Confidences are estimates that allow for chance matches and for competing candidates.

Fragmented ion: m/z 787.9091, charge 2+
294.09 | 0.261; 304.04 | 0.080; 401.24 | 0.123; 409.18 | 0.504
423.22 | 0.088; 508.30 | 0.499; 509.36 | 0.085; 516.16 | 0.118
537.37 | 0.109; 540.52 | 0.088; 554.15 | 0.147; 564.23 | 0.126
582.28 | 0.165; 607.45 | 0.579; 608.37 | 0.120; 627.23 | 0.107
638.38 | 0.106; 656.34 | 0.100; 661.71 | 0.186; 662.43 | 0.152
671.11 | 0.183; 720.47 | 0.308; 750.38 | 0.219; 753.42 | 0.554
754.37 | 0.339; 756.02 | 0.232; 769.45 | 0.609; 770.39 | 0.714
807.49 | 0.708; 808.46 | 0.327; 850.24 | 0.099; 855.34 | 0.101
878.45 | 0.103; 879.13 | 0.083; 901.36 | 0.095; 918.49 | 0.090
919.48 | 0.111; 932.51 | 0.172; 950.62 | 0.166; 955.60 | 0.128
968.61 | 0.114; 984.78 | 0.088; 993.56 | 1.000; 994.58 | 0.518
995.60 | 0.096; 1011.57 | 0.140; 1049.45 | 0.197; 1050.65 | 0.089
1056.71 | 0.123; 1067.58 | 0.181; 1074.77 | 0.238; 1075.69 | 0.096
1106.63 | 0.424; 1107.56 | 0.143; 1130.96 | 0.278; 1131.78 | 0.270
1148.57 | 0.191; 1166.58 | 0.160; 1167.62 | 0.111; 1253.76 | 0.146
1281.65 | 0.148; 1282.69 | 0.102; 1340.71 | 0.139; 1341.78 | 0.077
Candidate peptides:
1) FSSFIE(+57.02)SIVVDFK | 0.90
Mass error: +0.5 ppm
Intensity explained: 54%
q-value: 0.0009
Taxon: Saccharomyces cerevisiae
Observed mass: 1573.804 Da
Fragment annotation: y8 (993.56) | y7 (807.49) | y5 (607.45) | y8+i (994.58) | y3 (409.18) | y4 (508.30) | y9 (1106.63) | y7+i (808.46) | y6 (720.47) | a3 or y2 (294.09) | b6-H2O (750.38) | b10-H2O (1148.57) | y11(2+) (671.11) | b9 (1067.58) | b5 (582.28) | b10 (1166.58) | b11 (1281.65) | y10 (1253.76) | y9+i (1107.56) | y11 (1340.71) | b5-H2O (564.23) | y5+i (608.37) | b8 (968.61) | b10+i (1167.62) | b11+i (1282.69) | b7 (855.34) | y4+i (509.36) | y11+i (1341.78)

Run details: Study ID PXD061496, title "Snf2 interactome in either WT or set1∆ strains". Organism(s): Saccharomyces cerevisiae. The study asks whether the histone H3K4 methyltransferase complex SET1C/COMPASS interacts with and methylates the SWI/SNF remodeler subunit Snf2 in vivo. GFP-tagged Snf2 was affinity-purified with GFP nanobodies from wild-type and set1 deletion yeast strains (three biological replicates each, plus untagged controls), and co-purifying proteins and modifications were identified by LC-MS/MS. Sample conditions: material: Snf2-GFP affinity purification; extract: GFP nanobody pull-down, in-gel trypsin digest. Digest: trypsin. The experiment used Orbitrap Fusion as its mass spectrometer. Fragment masses are of low resolution, good to about 0.5 m/z.